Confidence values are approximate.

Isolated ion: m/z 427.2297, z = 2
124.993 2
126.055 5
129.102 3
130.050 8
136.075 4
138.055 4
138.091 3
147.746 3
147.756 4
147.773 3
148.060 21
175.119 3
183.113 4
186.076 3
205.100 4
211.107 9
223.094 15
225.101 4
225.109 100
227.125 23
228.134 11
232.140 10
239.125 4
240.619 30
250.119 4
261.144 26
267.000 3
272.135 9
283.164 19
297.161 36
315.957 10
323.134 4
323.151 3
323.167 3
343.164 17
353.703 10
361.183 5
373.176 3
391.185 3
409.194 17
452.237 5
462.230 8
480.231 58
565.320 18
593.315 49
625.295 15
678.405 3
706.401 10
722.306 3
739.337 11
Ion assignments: y1 +E 148.060 | y2 +L 261.144 | b2 +RD 272.135 | b3 +H 409.194 | b4 +A 480.231 | b4(2+) 240.619 | b5 +L 593.315 | b5(2+) 297.161 | b6 +L 706.401 | b6(2+) 353.703 | y1-H2O 130.050 | b3-H2O 391.185 | a4 452.237 | a5 565.320 | a6 678.405
Leading candidate: RDHALLE (95%)
Formula: C36H60N12O12
Theoretical neutral mass: 852.4454 Da
Precursor mass error: -0.6 ppm
Protein: Alpha-actinin-4 (ACTN4, O43707)
Position in protein: 633-639
Neutral mass: 852.445 Da
Order not fixed by the main ion series: R1-D2

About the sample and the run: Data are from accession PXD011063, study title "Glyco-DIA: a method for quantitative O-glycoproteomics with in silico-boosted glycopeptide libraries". Origin (species): Homo sapiens. Experimental condition: material: serum; depletion: top 12 abundant proteins depleted; extract: Jacalin lectin enrichment (T/Tn glycopeptides), high-pH fractionated. Proteins were proteolysed with trypsin. Recorded with HCD fragmentation (instrument: Orbitrap Fusion).